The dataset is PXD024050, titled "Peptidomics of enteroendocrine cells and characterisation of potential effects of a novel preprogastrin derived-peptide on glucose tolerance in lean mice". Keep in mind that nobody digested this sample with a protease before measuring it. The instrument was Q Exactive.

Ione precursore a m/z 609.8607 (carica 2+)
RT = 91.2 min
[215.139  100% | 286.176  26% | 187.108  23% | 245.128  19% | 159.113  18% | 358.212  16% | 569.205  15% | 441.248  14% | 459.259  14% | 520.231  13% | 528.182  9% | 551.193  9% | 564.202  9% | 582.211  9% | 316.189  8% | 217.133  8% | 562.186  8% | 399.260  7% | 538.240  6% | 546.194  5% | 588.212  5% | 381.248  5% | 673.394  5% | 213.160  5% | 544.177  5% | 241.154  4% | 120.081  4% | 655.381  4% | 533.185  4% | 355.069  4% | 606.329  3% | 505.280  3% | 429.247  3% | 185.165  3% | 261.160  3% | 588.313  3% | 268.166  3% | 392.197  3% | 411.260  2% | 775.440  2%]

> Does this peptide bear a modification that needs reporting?
No, none to report.

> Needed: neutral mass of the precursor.
Evaluating 2 × (m/z − 1.00728) gives 1217.707 Da.

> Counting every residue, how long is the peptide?
A total of 11 residues.

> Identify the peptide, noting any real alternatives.
#1 SVVLFPFLTPV (prob. 99%)

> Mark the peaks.
immonium F = 120.081, a2 = 159.113, int(VL-CO) = 185.165, b2 = 187.108, int(VL) = 213.160, y2 = 215.139, int(FP-CO) = 217.133, int(FP) = 245.128, int(LF) = 261.160, b3-H2O = 268.166, b3 = 286.176, y3 = 316.189, int(LFP) = 358.212, b4-H2O = 381.248, int(FPF) = 392.197, b4 = 399.260, y4-H2O = 411.260, int(PFLT) = 459.259, int(LFPF) = 505.280, y6-H2O = 655.381, y6 = 673.394

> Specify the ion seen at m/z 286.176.
The ion at m/z 286.176 is b3, corresponding to the first 3 residues (SVV), charge 1+.

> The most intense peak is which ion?
m/z 215.139 is y2: the last 2 residues (PV), charge 1+.

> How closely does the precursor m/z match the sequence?
The mass error is +0.7 ppm, as the calculated m/z is 609.8603.

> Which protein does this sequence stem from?
Cytochrome P450 3A11 (Cyp3a11, Q64459), residues 222 to 232; the same sequence is also encoded elsewhere (other genes: 1).